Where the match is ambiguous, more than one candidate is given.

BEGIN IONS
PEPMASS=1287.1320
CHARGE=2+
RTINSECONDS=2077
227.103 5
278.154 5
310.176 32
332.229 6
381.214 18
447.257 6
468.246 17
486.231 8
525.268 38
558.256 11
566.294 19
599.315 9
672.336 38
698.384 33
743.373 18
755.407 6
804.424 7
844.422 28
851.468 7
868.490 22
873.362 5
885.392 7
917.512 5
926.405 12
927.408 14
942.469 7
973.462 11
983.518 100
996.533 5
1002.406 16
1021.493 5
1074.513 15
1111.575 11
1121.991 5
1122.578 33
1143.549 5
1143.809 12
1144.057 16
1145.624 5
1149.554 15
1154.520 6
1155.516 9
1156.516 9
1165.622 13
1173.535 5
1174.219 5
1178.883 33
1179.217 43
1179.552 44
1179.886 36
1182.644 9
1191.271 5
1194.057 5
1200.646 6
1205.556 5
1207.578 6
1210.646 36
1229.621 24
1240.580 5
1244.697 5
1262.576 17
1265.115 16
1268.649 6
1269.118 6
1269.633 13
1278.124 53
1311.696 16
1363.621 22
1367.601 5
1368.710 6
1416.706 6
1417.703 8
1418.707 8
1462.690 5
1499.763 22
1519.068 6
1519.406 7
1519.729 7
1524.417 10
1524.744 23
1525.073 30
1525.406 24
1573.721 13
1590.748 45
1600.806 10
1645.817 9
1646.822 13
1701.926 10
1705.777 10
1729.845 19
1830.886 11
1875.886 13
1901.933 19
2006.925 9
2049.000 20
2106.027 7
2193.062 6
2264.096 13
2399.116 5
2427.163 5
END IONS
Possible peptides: {"DVDRIVGLDQVTGMTETAFGSAYK": 0.99}
Molecular formula: C111H177N29O39S
Calculated monoisotopic mass: 2572.2479 Da
Error: +0.6 ppm
Explained intensity: 57%
From protein: Myosin-10 (MYH10, P35580)
Location: 621-644
Observed mass: 2572.249 Da
Stretches of unproven order: V2-D3
Labelled peaks: [(310.176, "y(2)"), (381.214, "y(3)"), (468.246, "y(4)"), (486.231, "b(4)"), (525.268, "y(5)"), (599.315, "b(5)"), (672.336, "y(6)"), (698.384, "b(6)"), (743.373, "y(7)"), (755.407, "b(7)"), (844.422, "y(8)"), (851.468, "b(8)-NH3"), (868.490, "b(8)"), (942.469, "b(18)-H2O++"), (973.462, "y(9)"), (983.518, "b(9)"), (1074.513, "y(10)"), (1111.575, "b(10)"), (1122.578, "y(21)++"), (1182.644, "a(11)"), (1205.556, "y(11)"), (1210.646, "b(11)"), (1229.621, "y(23)++"), (1262.576, "y(12)"), (1278.124, "precursor-H2O++"), (1311.696, "b(12)"), (1363.621, "y(13)"), (1368.710, "b(13)"), (1462.690, "y(14)"), (1499.763, "b(14)"), (1573.721, "y(15)-NH3"), (1590.748, "y(15)"), (1600.806, "b(15)"), (1705.777, "y(16)"), (1729.845, "b(16)"), (1830.886, "b(17)"), (1875.886, "y(18)"), (1901.933, "b(18)"), (2049.000, "b(19)"), (2106.027, "b(20)"), (2193.062, "b(21)"), (2264.096, "b(22)"), (2427.163, "b(23)")]

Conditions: The material is from Homo sapiens. Conditions of this sample: strain: HEK293T; material: cells; treatment: MAGED2 wild type bait; genotype: MAGED2 wild type. Protein cleavage by trypsin. The fragments were produced by HCD.